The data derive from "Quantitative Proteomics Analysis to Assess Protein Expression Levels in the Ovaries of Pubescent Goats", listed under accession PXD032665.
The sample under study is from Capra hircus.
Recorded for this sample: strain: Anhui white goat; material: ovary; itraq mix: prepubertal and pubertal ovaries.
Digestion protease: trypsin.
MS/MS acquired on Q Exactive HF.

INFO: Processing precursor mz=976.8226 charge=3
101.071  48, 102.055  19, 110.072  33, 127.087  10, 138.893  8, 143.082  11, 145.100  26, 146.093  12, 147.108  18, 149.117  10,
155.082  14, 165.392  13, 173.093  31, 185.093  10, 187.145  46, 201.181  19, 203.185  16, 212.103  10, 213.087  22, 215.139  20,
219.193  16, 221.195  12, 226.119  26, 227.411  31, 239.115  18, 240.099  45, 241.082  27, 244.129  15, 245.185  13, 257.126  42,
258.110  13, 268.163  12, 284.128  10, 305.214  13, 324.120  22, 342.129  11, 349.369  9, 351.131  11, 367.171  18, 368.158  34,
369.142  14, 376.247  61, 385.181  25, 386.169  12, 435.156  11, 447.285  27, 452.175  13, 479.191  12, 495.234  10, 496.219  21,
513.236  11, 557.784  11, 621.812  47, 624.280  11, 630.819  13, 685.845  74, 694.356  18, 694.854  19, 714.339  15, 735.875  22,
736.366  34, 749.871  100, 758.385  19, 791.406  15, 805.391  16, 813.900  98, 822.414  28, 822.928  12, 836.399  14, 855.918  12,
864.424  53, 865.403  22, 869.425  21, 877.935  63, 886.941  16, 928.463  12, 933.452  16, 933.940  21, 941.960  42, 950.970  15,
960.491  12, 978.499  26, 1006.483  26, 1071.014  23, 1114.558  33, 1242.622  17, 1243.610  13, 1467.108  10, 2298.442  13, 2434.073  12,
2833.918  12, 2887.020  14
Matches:
- (itraq8)-AAC(cam)EQLHQQQQQQQEETAAATLL: firm
Chemical formula: C114[13C]7H198N37[15N]O44S
Precursor error: +3.7 ppm
Specificity: one end was not made by the enzyme
Assignments: 101.071 imm Q | 102.055 imm E | 110.072 imm H | 226.119 internal TAA-H2O | 244.129 internal TAA | 245.185 y2 | 305.214 intact tag | 368.158 internal QQE-H2O | 376.247 b1 | 385.181 internal QQQ | 386.169 internal QQE | 447.285 b2 | 557.784 b7++ | 621.812 b8++ | 685.845 b9++ | 736.366 b4 | 749.871 b10++ | 805.391 b11-NH3++ | 813.900 b11++ | 864.424 b5 | 869.425 b12-NH3++ | 877.935 b12++ | 933.452 b13-NH3++ | 941.960 b13++ | 1114.558 b7 | 1242.622 b8